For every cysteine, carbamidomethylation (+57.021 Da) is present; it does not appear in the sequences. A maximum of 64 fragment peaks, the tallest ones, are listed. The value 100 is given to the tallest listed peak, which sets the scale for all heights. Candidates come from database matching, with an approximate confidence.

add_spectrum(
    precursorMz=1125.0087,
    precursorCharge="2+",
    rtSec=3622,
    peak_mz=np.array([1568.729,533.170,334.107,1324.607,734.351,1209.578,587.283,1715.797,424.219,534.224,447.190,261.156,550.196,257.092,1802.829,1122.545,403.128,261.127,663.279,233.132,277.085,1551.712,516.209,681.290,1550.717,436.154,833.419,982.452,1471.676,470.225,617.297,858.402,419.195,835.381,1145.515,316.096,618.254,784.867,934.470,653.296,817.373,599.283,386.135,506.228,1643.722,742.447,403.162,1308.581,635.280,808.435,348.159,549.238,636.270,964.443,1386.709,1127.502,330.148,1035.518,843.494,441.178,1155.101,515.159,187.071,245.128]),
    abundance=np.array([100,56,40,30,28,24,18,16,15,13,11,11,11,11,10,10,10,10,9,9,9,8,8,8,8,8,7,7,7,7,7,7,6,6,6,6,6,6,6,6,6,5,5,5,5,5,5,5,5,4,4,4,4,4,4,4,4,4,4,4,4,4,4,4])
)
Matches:
- GEM(ox)LSFPFN(deam)SSTTVFYYNK, probability 0.99
PTMs: oxidation on M3 and deamidation on N9
Calculated mass: 2248.0034 Da
Precursor error: -0.3 ppm
Intensity explained: 71%
From protein: sn-glycerol-3-phosphate-binding periplasmic protein UgpB (ugpB, Q0K995)
Residues: 135-153
Precursor neutral mass: 2248.003 Da
Order not fixed by the main ion series: G1-E2, N18-K19
Ion assignments: b2 = 187.071, internal-M(ox)L-CO = 233.132, internal-FP = 245.128, internal-M(ox)L = 261.127, y2 = 261.156, internal-EM(ox) = 277.085, b3-H2O = 316.096, internal-M(ox)LS-H2O = 330.148, b3 = 334.107, internal-M(ox)LS = 348.159, a4 = 419.195, y3 = 424.219, internal-YYN = 441.178, b4 = 447.190, b5-CH4SO = 470.225, a5 = 506.228, b5-H2O = 516.209, b5 = 534.224, y4 = 587.283, b6-CH4SO = 617.297, a6 = 653.296, b6-H2O = 663.279, b6 = 681.290, y5 = 734.351, y13 2+ = 784.867, y6 = 833.419, y14 2+ = 858.402, y7 = 934.470, y8 = 1035.518, y9 = 1122.545, y10 = 1209.578, y11 = 1324.607, y12 = 1471.676, y13-H2O = 1550.717, y13-NH3 = 1551.712, y13 = 1568.729, y14 = 1715.797, y15 = 1802.829

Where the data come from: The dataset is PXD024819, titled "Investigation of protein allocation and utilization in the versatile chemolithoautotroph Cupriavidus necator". The sample derives from Cupriavidus necator H16. Recorded for this sample: strain: H16 (DSM 428); genome: GCA_000009285.2; material: whole cells; setting: chemostat steady state; medium: minimal medium, ammonium limitation (fructose carbon source); dilution rate: 0.25 per hour. The peptides result from digestion with trypsin. Fragmentation by HCD; spectra measured on Q Exactive HF.